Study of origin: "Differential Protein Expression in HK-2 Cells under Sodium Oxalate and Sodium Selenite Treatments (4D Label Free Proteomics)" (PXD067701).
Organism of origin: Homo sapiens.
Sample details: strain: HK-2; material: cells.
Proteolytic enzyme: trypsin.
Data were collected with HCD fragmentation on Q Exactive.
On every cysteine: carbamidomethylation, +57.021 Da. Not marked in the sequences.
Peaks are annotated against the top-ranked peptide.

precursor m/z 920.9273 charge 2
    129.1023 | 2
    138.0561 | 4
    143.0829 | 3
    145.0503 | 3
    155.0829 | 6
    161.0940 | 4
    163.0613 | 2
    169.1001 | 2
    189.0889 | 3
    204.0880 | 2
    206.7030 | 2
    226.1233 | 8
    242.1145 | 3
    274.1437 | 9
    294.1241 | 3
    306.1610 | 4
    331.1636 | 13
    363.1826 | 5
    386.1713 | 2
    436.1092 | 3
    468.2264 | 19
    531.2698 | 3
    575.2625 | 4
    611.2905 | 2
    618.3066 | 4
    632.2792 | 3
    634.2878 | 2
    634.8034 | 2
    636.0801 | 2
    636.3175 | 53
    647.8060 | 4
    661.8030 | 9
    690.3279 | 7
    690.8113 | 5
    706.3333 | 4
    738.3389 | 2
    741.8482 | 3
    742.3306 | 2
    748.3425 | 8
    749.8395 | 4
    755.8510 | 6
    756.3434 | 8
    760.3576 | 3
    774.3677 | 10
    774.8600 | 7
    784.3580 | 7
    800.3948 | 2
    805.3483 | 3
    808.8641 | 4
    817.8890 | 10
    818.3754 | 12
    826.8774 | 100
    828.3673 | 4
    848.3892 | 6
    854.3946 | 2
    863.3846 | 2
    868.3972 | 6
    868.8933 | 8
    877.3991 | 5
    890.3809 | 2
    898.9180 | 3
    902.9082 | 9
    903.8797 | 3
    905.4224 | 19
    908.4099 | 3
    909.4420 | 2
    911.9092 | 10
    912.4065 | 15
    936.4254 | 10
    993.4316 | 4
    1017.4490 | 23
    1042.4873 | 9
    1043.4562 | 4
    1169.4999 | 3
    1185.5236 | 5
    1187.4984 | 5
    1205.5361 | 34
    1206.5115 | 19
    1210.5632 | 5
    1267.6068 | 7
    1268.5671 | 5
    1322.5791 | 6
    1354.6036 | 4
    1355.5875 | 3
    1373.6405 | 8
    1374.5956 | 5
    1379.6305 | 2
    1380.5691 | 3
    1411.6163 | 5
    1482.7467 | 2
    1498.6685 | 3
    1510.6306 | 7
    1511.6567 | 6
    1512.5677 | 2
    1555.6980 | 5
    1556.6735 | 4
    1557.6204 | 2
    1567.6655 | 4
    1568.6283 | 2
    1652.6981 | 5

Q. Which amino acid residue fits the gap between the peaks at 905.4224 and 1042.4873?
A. A difference of 137.0649 is observed; it matches histidine (H), residue mass 137.0589.

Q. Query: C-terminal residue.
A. Residue: serine (S).

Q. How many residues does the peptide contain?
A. Length: 21 residues.

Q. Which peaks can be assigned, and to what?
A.
274.1437 y3
331.1636 y4
468.2264 y5
636.3175 y7
848.3892 y9
905.4224 y10
1042.4873 y11
1210.5632 y13
1267.6068 y14
634.2878 y14++
1354.6036 y15
1411.6163 y16
706.3333 y16++
1498.6685 y17
749.8395 y17++
1555.6980 y18
826.8774 y19++
877.3991 y20++
189.0889 b2
936.4254 b11
993.4316 b12
1205.5361 b14
1373.6405 b16
755.8510 b17++
1567.6655 b18
784.3580 b18++
868.3972 b20++
618.3066 y7-H2O
817.8890 y19-H2O++
1187.4984 b14-H2O
1355.5875 b16-H2O
161.0940 a2
911.9092 prec-H2O++
912.4065 prec-NH3++
155.0829 int(PG)
169.1001 int(PA)
242.1145 int(PGS)
363.1826 int(GPAH)
386.1713 int(PGSGS)
531.2698 int(PAHGPA)
575.2625 int(PAHGPD)
868.8933 b20++ isotope

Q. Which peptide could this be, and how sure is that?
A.
1) STPGSGSGPAHGPDPAHGPAS (prob. 99%)

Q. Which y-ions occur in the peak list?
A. y3, y4, y5, y7, y9, y10, y11, y13, y14, y15, y16, y17, y18, y19 and y20.

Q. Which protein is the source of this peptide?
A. Transcription factor MafF (MAFF, Q9ULX9), residues 142 to 162.

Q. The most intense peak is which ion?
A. Ion y19++ is the peak at m/z 826.8774: the last 19 residues (PGSGSGPAHGPDPAHGPAS), charge 2+.